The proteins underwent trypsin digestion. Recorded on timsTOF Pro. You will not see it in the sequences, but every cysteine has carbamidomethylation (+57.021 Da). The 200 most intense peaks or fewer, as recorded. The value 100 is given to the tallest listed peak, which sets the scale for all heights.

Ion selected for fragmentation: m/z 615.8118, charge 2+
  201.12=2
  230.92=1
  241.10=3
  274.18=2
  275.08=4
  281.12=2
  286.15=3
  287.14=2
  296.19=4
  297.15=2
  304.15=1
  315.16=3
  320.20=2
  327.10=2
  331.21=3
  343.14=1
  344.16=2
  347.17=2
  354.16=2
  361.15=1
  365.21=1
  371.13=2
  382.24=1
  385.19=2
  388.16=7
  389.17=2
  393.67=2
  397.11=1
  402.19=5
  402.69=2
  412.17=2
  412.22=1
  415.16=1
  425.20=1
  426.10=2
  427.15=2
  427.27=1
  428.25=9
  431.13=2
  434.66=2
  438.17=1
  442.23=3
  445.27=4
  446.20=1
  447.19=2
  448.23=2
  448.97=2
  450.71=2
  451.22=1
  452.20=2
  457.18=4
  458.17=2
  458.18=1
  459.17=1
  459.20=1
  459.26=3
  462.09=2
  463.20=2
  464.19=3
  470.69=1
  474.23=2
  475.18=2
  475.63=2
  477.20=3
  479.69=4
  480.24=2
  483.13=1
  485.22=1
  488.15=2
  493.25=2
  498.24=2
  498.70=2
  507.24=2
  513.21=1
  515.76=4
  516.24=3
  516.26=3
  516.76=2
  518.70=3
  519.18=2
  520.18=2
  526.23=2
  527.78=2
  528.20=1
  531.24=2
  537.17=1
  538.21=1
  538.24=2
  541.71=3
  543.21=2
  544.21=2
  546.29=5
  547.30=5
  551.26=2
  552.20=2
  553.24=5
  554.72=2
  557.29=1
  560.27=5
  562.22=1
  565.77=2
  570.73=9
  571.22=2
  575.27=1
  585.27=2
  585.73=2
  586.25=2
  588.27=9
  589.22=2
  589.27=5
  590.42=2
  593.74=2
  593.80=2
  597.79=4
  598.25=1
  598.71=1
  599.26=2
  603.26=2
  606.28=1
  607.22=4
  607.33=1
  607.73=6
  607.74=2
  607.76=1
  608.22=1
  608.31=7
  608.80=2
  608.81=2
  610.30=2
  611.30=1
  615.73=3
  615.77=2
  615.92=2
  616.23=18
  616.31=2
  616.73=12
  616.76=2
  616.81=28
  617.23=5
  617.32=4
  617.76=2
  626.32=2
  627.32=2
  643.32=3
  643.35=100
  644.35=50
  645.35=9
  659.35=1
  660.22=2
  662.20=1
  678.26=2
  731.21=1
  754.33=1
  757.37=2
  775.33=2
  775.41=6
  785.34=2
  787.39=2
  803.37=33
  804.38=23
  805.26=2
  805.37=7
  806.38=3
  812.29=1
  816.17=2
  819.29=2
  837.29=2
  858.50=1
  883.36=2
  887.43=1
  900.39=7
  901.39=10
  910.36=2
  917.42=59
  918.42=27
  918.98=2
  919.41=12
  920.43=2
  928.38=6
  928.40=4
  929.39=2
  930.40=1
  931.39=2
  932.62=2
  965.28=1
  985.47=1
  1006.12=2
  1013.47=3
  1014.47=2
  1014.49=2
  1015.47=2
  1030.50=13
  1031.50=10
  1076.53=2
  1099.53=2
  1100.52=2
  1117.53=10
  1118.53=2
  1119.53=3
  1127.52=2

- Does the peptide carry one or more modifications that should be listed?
  The answer is no.

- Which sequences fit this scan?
  * LSINCPSQGVR, probability 99%

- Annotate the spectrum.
    201.12 b2
  274.18 y2
  275.08 internal-NC
  296.19 b3-H2O
  297.15 internal-SIN-H2O
  315.16 internal-SIN
  331.21 y3
  388.16 internal-INC
  389.17 internal-INC iso1
  393.67 y7-NH3²⁺
  402.19 y7²⁺
  402.69 y7²⁺ iso1
  428.25 b4
  442.23 y4-NH3
  459.26 y4
  507.24 y9-NH3²⁺
  515.76 y9²⁺
  516.26 y9²⁺ iso1
  516.76 y9²⁺ iso2
  546.29 y5
  588.27 b5
  589.27 b5 iso1
  626.32 y6-NH3
  643.35 y6
  644.35 y6 iso1
  645.35 y6 iso2
  803.37 y7
  804.38 y7 iso1
  805.37 y7 iso2
  806.38 y7 iso3
  900.39 y8-NH3
  917.42 y8
  918.42 y8 iso1
  919.41 y8 iso2
  1013.47 y9-NH3
  1014.47 y9-NH3 iso1
  1015.47 y9-NH3 iso2
  1030.50 y9
  1031.50 y9 iso1
  1117.53 y10
  1118.53 y10 iso1

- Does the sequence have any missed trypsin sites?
  It has none.

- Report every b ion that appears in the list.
  b2, b4 and b5.

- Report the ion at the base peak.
  At m/z 643.35: y6, corresponding to the last 6 residues (PSQGVR), charge 1+.